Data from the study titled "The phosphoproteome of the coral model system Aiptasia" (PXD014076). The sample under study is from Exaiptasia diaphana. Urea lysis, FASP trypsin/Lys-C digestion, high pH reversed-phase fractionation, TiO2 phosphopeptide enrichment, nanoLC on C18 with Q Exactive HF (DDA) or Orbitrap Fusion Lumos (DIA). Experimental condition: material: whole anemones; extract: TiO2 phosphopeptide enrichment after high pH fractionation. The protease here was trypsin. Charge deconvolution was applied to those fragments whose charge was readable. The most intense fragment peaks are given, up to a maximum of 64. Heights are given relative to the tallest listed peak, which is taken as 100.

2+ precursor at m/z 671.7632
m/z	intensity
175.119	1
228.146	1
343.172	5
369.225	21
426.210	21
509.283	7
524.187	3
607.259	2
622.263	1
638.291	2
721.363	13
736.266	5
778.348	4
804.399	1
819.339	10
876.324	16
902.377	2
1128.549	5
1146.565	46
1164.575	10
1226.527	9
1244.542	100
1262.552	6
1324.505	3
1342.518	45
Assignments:
- y1, 175.119
- b2, 228.146
- b3, 343.172
- y3, 369.225
- b4-H3PO4, 426.210
- y5-H3PO4, 509.283
- b4, 524.187
- y5, 607.259
- b6-H3PO4, 638.291
- y7-H3PO4, 721.363
- b6, 736.266
- y7, 819.339
- b8-H3PO4, 876.324
- y8-H3PO4, 902.377
- precursor, 1342.518
Peptide: RADT[Phospho]PDAS[Phospho]PPR 99%
Modified residues: phosphorylation on T4 and phosphorylation on S8 | Formula: C48H81N17O24P2 | Calculated monoisotopic mass: 1341.5116 Da | Intensity explained: 45% | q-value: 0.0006 | From protein: BUD13 homolog (A0A913YMD0) | Taxon: Exaiptasia diaphana | Observed mass: 1341.512 Da